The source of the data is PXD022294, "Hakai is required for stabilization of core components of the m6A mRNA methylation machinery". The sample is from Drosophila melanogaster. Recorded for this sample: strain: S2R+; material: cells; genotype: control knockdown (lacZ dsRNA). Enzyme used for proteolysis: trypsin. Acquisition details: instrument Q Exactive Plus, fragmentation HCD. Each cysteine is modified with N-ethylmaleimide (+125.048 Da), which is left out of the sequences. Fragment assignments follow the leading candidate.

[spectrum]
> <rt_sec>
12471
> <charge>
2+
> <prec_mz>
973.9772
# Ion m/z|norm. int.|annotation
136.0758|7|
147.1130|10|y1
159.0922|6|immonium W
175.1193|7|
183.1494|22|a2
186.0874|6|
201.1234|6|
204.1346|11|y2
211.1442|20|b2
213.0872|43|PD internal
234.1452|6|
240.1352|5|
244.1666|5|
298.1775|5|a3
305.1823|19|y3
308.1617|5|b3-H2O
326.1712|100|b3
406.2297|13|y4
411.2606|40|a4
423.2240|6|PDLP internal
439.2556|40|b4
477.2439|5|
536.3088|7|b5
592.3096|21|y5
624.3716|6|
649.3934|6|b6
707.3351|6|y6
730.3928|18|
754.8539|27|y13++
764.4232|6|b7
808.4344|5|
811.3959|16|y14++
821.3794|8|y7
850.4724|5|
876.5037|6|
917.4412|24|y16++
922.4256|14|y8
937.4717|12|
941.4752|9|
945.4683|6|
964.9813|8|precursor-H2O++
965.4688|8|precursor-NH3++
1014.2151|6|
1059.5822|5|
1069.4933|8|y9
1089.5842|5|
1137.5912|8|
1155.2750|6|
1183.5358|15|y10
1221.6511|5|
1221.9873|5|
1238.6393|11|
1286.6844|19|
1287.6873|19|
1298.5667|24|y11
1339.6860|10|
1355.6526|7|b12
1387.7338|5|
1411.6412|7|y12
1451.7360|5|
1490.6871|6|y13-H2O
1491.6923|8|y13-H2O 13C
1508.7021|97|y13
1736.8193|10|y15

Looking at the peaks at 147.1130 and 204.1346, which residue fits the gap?
Taking the difference yields 57.0216, in agreement with glycine (G), residue mass 57.0215.

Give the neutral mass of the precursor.
(m/z − 1.00728) × 2 = 1945.940 Da.

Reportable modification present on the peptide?
Yes. Mods: deamidation on N7.

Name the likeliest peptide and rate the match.
IPDLPIN(deam)NFTNDWTTGK [secure]

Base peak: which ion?
You are looking at b3 at m/z 326.1712, which corresponds to the first 3 residues (IPD), charge 1+.

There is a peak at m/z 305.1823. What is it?
The peak at m/z 305.1823 belongs to y3, i.e. the last 3 residues (TGK), charge 1+.